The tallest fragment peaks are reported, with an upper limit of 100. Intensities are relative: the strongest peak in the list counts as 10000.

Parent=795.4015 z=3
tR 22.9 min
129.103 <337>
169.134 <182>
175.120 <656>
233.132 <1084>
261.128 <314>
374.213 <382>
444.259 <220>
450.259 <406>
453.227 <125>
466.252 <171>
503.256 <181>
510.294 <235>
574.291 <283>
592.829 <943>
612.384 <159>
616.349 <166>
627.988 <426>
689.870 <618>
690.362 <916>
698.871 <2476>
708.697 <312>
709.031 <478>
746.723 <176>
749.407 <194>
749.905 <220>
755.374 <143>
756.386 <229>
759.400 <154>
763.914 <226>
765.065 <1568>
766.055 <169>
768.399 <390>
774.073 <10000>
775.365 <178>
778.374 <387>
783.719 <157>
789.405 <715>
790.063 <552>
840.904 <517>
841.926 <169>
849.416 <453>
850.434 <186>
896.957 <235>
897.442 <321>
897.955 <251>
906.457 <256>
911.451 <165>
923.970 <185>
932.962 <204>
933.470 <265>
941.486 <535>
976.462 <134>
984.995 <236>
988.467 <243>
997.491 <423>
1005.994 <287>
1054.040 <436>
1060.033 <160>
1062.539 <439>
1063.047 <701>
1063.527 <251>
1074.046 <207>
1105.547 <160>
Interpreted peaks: y1 +R (175.120), y4 +TPA (444.259), y8(2+) (450.259), y10(2+) +RE (592.829), y12(2+) +PD (698.871), y13(2+) +D (756.386), y15(2+) +GE (849.416), y17(2+) +AI (941.486), y18(2+) +E (1005.994), y19(2+) +L (1062.539), y19(3+) (708.697), b2 +M[Oxidation]I (261.128), b3 +L (374.213), b4 +E (503.256), b5 +A (574.291), b9 (988.467), b16(2+) (906.457), b20(2+) (1105.547), y12-18(2+) (689.870), y12-17(2+) (690.362), y15-17(2+) (840.904), y16-18(2+) (896.957), y17-17(2+) (932.962), y18-17(2+) (997.491), y19-17(2+) (1054.040), b5-64 (510.294), b16-18(2+) (897.442), a2 (233.132), precursor-64(3+) (774.073), precursor-18(3+) (789.405), y19(3+)+i (709.031), y17-17(2+)+i (933.470), y19(2+)+i (1063.047)
Best match: M[Oxidation]ILEAIGEDPDREGLRETPAR, secure
PTMs: oxidation on M1; Formula: C99H166N30O36S; Calculated mass: 2383.1802 Da; Share of listed intensity explained: 76%; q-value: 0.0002; From protein: GTP cyclohydrolase 1 (folE, A0A1M6DG92); Location: 13-33; Neutral mass: 2383.183 Da; Residues whose order the peaks leave open: M1-I2, G7-E8, P10-D11, R12-E13, G14-R16, T18-A20

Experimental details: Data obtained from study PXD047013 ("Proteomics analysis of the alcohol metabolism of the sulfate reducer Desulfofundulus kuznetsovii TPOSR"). Species of origin: Desulfofundulus sp. TPOSR. The sample: strain: TPOSR (DSM 110707); genome: GCF_011393055.1; material: cells; treatment: lactate (20 mM) as electron donor; time: mid-exponential phase. The protease here was trypsin. Instrument and fragmentation method: Orbitrap Exploris 480, HCD.